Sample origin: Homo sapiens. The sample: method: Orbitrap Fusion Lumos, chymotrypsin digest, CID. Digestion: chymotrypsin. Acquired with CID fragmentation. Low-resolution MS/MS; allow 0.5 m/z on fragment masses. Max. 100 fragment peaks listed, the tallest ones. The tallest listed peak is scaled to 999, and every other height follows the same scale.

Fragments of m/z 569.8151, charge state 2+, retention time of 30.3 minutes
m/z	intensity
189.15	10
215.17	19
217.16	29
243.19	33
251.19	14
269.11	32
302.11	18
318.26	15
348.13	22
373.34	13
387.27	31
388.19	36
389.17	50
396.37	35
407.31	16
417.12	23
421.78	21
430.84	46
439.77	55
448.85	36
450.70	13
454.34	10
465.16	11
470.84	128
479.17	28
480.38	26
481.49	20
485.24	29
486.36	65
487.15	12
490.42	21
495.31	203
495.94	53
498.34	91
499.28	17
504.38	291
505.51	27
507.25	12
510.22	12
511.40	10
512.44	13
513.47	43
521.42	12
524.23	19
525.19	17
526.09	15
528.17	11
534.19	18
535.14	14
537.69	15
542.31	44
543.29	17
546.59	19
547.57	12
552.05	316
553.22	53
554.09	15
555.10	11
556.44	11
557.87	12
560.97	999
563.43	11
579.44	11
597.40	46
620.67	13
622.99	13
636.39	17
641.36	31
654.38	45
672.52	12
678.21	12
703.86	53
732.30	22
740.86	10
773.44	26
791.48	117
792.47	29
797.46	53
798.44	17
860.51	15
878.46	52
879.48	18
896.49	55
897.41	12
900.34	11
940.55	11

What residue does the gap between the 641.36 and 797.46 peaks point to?
Taking the difference yields 156.10, in agreement with arginine (R), residue mass 156.10.

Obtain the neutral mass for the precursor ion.
1137.616 Da. Working: subtract the proton mass 1.00728 from the m/z, then multiply by 2.

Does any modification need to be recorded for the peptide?
None to report.

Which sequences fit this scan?
ELVRVGHSEL (confidence 99%)

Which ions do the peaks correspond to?
- 348.13: y3
- 485.24: y4
- 542.31: y5
- 641.36: y6
- 797.46: y7
- 896.49: y8
- 448.85: y8++
- 498.34: b4
- 597.40: b5
- 654.38: b6
- 791.48: b7
- 504.38: b9++
- 773.44: b7-H2O
- 495.31: b9-H2O++
- 560.97: p-H2O++
- 499.28: b4 isotope
- 543.29: y5 isotope
- 792.47: b7 isotope
- 798.44: y7 isotope
- 897.41: y8 isotope

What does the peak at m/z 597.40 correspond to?
Peak m/z 597.40 -> b5: the first 5 residues (ELVRV), charge 1+.

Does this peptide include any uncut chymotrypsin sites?
1: after L2.